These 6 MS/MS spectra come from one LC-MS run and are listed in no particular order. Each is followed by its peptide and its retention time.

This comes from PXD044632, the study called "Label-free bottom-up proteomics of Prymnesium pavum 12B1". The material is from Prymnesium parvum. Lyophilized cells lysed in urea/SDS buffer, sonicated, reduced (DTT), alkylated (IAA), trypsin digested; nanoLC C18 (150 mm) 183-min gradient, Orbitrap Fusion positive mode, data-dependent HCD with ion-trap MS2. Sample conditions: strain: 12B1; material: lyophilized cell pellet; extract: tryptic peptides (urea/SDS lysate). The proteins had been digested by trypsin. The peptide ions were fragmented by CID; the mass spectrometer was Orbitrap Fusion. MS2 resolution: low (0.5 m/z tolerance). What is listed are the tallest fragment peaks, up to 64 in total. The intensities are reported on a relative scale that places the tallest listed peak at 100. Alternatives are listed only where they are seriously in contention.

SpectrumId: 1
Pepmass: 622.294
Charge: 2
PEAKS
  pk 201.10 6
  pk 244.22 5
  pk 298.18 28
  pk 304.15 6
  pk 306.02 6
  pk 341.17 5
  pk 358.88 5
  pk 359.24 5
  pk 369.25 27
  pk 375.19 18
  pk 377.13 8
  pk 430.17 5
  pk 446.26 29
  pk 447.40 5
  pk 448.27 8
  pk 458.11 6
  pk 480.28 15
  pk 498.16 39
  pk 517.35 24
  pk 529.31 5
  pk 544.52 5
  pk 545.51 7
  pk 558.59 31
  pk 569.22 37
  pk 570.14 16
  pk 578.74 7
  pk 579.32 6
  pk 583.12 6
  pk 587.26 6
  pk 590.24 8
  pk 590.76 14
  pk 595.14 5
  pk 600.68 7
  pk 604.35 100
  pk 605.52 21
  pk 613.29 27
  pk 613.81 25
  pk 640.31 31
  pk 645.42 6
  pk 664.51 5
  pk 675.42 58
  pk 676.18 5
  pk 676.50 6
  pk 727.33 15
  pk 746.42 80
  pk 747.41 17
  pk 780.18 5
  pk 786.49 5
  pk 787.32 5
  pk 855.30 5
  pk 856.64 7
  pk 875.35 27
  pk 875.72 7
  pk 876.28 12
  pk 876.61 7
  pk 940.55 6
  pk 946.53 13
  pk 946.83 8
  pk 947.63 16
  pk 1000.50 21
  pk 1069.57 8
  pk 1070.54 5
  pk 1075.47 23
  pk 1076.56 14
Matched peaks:
304.15	y2 +ER
375.19	y3 +A
446.26	y4 +A
517.35	y5 +A
604.35	y6 +S
675.42	y7 +A
746.42	y8 +A
875.35	y9 +E
946.53	y10 +A
1075.47	y11 +E
298.18	b3 +PAE
369.25	b4 +A
498.16	b5 +E
569.22	b6 +A
640.31	b7 +A
727.33	b8 +S
940.55	b11 +AAA
1069.57	b12 +E
587.26	y6-NH3
480.28	b5-H2O
341.17	a4
613.29	p-H2O(2+)
447.40	y4 M+1
570.14	b6 M+1
605.52	y6 M+1
747.41	y8 M+1
1070.54	b12 M+1
1076.56	y11 M+1
Peptide matches:
  PAEAEAASAAAER: 0.99
RT (min): 31.3

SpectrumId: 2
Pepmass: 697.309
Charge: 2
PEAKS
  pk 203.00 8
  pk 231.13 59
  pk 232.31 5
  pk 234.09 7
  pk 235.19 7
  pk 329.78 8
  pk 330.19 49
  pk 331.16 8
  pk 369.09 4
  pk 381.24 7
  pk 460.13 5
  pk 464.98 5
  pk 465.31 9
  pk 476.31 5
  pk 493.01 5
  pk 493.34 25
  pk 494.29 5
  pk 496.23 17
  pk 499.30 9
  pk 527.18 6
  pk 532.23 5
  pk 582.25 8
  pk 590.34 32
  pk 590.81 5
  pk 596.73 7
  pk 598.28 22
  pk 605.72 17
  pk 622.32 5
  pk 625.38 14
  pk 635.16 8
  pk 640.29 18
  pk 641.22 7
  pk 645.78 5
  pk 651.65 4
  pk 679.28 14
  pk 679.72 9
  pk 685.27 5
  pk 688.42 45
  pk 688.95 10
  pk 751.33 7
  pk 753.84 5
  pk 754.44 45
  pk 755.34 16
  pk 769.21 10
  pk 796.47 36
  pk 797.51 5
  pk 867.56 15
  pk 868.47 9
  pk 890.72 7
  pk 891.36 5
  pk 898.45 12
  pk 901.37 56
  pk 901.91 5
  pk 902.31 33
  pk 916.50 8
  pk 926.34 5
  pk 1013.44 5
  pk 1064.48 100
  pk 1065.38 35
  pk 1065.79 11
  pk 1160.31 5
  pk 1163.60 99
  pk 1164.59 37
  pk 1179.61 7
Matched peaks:
234.09	y2 +SK
381.24	y3 +F
496.23	y4 +D
625.38	y5 +E
754.44	y6 +E
901.37	y7 +F
1064.48	y8 +Y
1163.60	y9 +V
582.25	y9(2+)
231.13	b2 +TE
330.19	b3 +V
493.34	b4 +Y
640.29	b5 +F
898.45	b7 +EE
1013.44	b8 +D
622.32	b5-H2O
751.33	b6-H2O
203.00	a2
465.31	a4
688.42	p-H2O(2+)
494.29	b4 M+1
641.22	b5 M+1
755.34	y6 M+1
1065.38	y8 M+1
1164.59	y9 M+1
Peptide matches:
  TEVYFEEDFSK: 0.99
RT (min): 83.2

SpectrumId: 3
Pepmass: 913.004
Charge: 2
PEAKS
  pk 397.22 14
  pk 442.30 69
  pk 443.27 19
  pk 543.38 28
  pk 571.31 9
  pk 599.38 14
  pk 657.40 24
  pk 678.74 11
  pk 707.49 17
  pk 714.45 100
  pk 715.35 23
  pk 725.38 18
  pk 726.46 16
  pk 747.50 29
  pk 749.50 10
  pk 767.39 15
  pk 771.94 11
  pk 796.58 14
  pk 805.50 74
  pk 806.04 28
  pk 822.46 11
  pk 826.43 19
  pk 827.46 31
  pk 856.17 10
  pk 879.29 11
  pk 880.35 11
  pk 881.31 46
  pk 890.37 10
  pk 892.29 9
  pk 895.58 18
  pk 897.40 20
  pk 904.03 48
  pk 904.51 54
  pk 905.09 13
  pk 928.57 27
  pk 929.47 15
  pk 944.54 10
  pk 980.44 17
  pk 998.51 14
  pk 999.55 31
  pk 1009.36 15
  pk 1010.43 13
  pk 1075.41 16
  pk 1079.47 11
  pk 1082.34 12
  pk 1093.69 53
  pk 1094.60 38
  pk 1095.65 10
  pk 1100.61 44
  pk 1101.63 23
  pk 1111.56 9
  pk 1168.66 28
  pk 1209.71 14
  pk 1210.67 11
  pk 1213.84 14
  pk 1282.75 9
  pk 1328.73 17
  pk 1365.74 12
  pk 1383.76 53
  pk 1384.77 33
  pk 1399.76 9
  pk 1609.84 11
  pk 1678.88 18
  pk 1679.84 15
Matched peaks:
442.30	y4
543.38	y5 +T
657.40	y6 +N
714.45	y7 +G
827.46	y8 +I
928.57	y9 +T
999.55	y10 +A
1100.61	y11 +T
1213.84	y12 +I
1328.73	y13 +D
1399.76	y14 +A
1609.84	y16 +PL
805.50	y16(2+)
725.38	b7
826.43	b8 +T
897.40	b9 +A
998.51	b10 +T
1111.56	b11 +I
1168.66	b12 +G
1282.75	b13 +N
1383.76	b14 +T
1678.88	b17 +PVV
880.35	b9-NH3
980.44	b10-H2O
1093.69	b11-H2O
1365.74	b14-H2O
904.03	p-H2O(2+)
443.27	y4 M+1
715.35	y7 M+1
929.47	y9 M+1
1094.60	b11-H2O M+1
1101.63	y11 M+1
1384.77	b14 M+1
1679.84	b17 M+1
Peptide matches:
  SQPLADITATIGNTPVVK: 0.99
RT (min): 97.7

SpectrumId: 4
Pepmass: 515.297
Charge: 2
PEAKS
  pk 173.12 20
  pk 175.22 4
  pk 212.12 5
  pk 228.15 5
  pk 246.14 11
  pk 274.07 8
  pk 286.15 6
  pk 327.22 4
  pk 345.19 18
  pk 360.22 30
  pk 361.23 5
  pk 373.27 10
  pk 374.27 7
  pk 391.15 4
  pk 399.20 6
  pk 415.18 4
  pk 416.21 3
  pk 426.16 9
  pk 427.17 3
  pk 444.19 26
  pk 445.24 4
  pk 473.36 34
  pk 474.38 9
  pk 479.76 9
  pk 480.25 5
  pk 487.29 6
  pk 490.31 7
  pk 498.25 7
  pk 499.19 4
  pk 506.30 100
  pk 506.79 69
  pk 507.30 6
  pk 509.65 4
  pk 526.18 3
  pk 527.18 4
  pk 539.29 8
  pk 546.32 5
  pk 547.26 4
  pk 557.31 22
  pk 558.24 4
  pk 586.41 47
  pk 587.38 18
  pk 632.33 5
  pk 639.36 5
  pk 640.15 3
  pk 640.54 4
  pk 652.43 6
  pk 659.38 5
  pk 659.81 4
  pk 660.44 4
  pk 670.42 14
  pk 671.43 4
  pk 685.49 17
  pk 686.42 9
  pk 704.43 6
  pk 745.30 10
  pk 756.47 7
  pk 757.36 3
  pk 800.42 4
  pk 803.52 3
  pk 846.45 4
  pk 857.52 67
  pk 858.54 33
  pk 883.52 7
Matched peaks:
246.14	y2 +VK
360.22	y3 +N
473.36	y4 +L
586.41	y5 +L
685.49	y6 +V
800.42	y7 +D
857.52	y8 +G
479.76	y9(2+) +T
173.12	b2 +AT
345.19	b4 +GD
444.19	b5 +V
557.31	b6 +L
670.42	b7 +L
883.52	b9 +NV
228.15	y2-H2O
212.12	b3-H2O
327.22	b4-H2O
426.16	b5-H2O
539.29	b6-H2O
652.43	b7-H2O
756.47	a8
506.30	p-H2O(2+)
361.23	y3 M+1
427.17	b5-H2O M+1
445.24	b5 M+1
474.38	y4 M+1
558.24	b6 M+1
587.38	y5 M+1
671.43	b7 M+1
686.42	y6 M+1
858.54	y8 M+1
Peptide matches:
  ATGDVLLNVK: 0.99
RT (min): 61.8

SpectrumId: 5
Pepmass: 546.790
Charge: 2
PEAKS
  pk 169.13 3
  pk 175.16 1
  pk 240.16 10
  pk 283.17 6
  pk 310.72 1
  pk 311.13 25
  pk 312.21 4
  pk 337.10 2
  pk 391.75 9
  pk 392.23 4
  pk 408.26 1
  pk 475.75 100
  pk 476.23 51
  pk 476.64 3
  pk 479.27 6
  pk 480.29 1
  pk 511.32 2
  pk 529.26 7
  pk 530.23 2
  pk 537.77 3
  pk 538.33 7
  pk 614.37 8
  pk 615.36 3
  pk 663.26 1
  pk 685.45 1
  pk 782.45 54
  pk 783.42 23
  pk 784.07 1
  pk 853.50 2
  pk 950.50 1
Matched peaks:
175.16	y1 +R
614.37	y6
782.45	y8 +PA
391.75	y8(2+)
475.75	y10(2+) +PA
240.16	b3 +AAP
311.13	b4 +A
408.26	b5 +P
479.27	b6 +A
283.17	a4
537.77	p-H2O(2+)
480.29	b6 M+1
615.36	y6 M+1
783.42	y8 M+1
Peptide matches:
  AAPAPAPSPSAR: 0.99
RT (min): 22.1

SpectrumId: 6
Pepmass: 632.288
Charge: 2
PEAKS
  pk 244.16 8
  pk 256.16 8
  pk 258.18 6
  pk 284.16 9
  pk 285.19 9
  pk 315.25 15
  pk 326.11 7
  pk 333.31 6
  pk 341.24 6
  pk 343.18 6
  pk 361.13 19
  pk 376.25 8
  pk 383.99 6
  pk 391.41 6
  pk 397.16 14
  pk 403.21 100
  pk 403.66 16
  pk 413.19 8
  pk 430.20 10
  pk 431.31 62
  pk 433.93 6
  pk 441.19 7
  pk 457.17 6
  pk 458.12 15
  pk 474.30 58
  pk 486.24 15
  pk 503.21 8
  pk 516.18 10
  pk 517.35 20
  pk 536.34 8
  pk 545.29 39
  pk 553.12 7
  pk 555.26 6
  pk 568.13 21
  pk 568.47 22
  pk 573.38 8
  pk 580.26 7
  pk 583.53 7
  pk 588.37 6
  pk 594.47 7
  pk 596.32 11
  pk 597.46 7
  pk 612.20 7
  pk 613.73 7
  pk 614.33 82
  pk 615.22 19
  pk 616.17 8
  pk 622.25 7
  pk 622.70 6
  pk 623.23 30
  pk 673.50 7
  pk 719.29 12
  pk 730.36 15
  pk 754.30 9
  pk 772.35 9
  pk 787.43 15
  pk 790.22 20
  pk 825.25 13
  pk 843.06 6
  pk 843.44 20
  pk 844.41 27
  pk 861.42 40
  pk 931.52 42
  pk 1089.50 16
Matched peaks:
403.21	y3 +PMR
474.30	y4 +A
545.29	y5 +A
673.50	y7 +GA
730.36	y8 +G
787.43	y9 +G
844.41	y10 +G
931.52	y11 +S
719.29	b10
790.22	b11 +A
861.42	b12 +A
244.16	b3-H2O
315.25	b4-H2O
516.18	b7-H2O
772.35	b11-H2O
843.44	b12-H2O
1089.50	y13 or b14
623.23	p-H2O(2+)
Peptide matches:
  SSSASGGGGAAAPMR: 0.99
RT (min): 16.9